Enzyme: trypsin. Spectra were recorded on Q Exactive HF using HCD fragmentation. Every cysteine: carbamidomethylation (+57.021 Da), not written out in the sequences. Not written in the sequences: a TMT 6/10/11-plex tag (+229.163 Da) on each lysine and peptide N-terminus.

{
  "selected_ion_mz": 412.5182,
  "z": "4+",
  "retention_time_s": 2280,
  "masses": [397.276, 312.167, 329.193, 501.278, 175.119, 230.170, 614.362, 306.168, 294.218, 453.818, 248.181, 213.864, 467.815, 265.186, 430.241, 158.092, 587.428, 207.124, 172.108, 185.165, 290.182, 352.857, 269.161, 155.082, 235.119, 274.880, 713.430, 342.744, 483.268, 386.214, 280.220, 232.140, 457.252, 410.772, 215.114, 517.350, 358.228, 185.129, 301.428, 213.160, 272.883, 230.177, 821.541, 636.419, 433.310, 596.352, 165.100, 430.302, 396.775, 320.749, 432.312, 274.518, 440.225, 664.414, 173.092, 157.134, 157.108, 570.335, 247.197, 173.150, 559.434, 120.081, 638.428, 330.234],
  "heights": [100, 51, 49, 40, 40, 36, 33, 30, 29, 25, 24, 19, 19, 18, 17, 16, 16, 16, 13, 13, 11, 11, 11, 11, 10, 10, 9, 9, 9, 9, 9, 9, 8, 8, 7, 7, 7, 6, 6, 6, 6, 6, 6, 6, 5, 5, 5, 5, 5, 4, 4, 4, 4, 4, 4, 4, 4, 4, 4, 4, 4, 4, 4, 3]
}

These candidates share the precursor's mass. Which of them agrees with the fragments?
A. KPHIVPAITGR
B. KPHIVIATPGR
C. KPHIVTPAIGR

Best fit: B

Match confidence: 99%
Peak assignments:
155.08	int PG
157.11	y1-18
157.13	int IA-28
158.09	y1-17
165.10	y3^2
173.09	int AT
175.12	y1
185.13	int IA
185.17	int IV-28
207.12	int PH-28
213.16	int IV
215.11	y2-17
230.17	tag ion
232.14	y2
235.12	int PH
274.52	b3^3
294.22	b1^2
312.17	y3-17
329.19	y3
342.74	b2^2
430.24	y4
467.82	b4^2
483.27	y5-18
501.28	y5
517.35	b5^2
559.43	a1
587.43	b1
596.35	y6-18
614.36	y6
713.43	y7
821.54	b3